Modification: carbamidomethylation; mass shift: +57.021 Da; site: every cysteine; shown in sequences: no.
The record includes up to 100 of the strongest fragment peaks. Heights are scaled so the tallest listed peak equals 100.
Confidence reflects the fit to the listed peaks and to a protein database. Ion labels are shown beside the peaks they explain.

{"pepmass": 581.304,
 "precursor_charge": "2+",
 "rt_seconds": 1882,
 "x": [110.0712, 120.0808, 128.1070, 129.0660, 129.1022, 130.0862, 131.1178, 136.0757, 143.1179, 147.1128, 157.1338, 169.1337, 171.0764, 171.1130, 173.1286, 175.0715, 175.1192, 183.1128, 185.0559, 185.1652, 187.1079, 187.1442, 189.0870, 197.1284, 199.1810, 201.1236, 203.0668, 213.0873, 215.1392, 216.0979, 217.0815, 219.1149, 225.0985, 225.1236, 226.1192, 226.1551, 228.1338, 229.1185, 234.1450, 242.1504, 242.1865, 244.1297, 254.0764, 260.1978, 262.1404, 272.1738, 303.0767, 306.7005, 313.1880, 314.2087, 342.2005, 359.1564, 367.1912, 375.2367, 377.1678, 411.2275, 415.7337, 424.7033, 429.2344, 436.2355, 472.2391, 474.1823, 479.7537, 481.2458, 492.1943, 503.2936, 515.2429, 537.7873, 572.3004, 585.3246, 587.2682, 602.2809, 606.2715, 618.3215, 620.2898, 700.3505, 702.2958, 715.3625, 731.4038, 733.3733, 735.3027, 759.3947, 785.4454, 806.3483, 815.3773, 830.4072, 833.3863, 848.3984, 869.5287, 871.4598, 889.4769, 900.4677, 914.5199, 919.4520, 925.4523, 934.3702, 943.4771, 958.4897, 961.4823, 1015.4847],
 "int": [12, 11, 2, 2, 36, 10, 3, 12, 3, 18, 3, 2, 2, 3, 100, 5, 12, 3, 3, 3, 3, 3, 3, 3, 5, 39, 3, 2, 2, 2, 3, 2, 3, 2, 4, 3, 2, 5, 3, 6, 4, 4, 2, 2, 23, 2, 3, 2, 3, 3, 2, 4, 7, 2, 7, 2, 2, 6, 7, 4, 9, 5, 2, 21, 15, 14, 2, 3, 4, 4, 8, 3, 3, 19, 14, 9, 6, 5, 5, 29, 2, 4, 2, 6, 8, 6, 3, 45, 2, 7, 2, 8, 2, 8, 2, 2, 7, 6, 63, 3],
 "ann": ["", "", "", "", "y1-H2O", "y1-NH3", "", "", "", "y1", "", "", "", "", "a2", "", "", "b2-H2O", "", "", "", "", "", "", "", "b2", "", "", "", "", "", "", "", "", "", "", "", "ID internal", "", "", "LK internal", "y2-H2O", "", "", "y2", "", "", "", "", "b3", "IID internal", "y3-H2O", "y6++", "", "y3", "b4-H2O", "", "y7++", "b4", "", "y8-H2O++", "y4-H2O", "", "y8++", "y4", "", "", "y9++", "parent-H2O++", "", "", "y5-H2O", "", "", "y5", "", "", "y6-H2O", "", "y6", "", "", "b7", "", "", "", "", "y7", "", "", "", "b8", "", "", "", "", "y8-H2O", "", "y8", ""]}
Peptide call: SIIDLKDDDK (99%)
Mods: none
Theoretical neutral mass: 1160.5925 Da
Share of listed intensity explained: 64%
Bonds covered: 9 of 9
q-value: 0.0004
Measured neutral mass: 1160.593 Da
Order taken from the database: none

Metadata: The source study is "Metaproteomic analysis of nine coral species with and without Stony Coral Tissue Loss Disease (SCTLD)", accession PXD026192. Sample details: organism: Meandrina meandrites; material: coral nubbin (tissue with skeleton). Proteins were subjected to digestion with trypsin. The peptides were measured on Orbitrap Fusion Lumos.